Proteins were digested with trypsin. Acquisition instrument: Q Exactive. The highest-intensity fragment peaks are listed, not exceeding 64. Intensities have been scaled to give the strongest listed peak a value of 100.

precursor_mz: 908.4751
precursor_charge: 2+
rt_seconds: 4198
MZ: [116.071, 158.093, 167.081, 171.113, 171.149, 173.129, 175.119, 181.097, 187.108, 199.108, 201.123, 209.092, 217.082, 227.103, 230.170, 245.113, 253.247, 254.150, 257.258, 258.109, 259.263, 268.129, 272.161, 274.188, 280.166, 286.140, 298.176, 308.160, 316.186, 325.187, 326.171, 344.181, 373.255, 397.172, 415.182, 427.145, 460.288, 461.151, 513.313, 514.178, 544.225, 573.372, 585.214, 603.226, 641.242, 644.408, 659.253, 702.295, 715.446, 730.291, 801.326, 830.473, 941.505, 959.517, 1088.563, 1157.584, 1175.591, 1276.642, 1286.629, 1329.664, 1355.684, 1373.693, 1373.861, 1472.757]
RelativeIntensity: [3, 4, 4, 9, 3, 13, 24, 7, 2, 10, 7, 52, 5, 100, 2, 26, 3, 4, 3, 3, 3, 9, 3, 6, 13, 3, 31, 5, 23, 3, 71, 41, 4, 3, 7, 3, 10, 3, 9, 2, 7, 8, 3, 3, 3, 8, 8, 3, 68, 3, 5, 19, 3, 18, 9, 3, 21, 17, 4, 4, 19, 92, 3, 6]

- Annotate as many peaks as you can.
  175.119 [y1 +R] | 274.188 [y2 +V] | 373.255 [y3 +V] | 460.288 [y4 +S] | 573.372 [y5 +L] | 644.408 [y6 +A] | 715.446 [y7 +A] | 830.473 [y8 +D] | 959.517 [y9 +E] | 1088.563 [y10 +E] | 1175.591 [y11 +S] | 1276.642 [y12 +T] | 1373.693 [y13 +P] | 1472.757 [y14 +V] | 245.113 [b2 +[+42.0106]-TT] | 344.181 [b3 +V] | 158.093 [y1-NH3] | 941.505 [y9-H2O] | 1157.584 [y11-H2O] | 1355.684 [y13-H2O] | 227.103 [b2-H2O] | 326.171 [b3-H2O] | 116.071 [a1] | 316.186 [a3] | 171.113 [internal PT-CO] | 173.129 [internal TV-CO] | 181.097 [internal PT-H2O] | 187.108 [internal SV] | 199.108 [internal PT] | 201.123 [internal TV] | 217.082 [internal SE] | 254.150 [internal ALS-H2O] | 258.109 [internal DAA] | 268.129 [internal PTS-H2O] | 272.161 [internal ALS] | 280.166 [internal VPT-H2O] | 286.140 [internal PTS] | 298.176 [internal VPT] | 415.182 [internal PTSE] | 461.151 [internal SEED] | 544.225 [internal PTSEE] | 659.253 [internal PTSEED]

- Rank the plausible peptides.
  * [+42.0106]-TTVVPTSEEDAALSVVR, 99%

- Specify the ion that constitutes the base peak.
  The peak at m/z 227.103 is assigned to b2-H2O, which represents the first 2 residues (TT), charge 1+ after loss of water.

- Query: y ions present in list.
  y1, y2, y3, y4, y5, y6, y7, y8, y9, y10, y11, y12, y13 and y14.